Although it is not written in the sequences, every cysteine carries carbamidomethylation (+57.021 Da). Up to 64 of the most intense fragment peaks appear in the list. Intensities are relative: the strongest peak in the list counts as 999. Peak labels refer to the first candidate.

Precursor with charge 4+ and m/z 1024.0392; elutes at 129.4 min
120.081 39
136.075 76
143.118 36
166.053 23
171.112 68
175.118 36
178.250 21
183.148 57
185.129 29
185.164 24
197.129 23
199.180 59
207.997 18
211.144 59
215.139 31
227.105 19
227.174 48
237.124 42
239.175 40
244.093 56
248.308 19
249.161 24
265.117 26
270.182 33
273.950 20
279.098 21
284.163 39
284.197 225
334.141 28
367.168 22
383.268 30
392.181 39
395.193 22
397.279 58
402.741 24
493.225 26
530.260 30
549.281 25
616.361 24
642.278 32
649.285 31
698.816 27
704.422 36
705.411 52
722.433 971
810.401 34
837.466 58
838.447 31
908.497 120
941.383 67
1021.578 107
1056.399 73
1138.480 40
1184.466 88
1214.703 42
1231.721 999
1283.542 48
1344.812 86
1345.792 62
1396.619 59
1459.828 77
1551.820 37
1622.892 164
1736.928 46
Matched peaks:
175.118  y1 +R
722.433  y6
837.466  y7 +D
908.497  y8 +A
1021.578  y9 +L
1231.721  y11 +PI
616.361  y11++
1344.812  y12 +L
1459.828  y13 +D
1622.892  y14 +Y
171.112  b2 +GL
284.197  b3 +I
397.279  b4 +I
704.422  y6-H2O
705.411  y6-NH3
1214.703  y11-NH3
143.118  a2
183.148  internal LP-CO
185.129  internal LA
197.129  internal LT-H2O
199.180  internal LI-CO
211.144  internal LP
215.139  internal LT
227.174  internal LI
237.124  internal TY-CO
244.093  internal DQ
265.117  internal TY
270.182  internal IVG
279.098  internal YD
383.268  internal IIVG
392.181  internal IYD
136.075  imm(Y)
Suggested sequence: GLIIVGDM(+15.99)QHQEVDQILTYSTIYDLPILADPLSHLR (good)
PTMs: oxidation on M8; Elemental formula: C184H294N46O57S; Error: +0.9 ppm; Share of listed intensity explained: 77%; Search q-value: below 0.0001; Neutral mass: 4092.128 Da; Stretches of unproven order: G1-L2, V5-I22, P26-I27, P31-L35

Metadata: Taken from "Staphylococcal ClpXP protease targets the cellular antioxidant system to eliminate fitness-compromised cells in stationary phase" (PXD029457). Sample organism: Staphylococcus aureus. The protein sample was treated with trypsin for digestion. Data acquired on Orbitrap Fusion Lumos.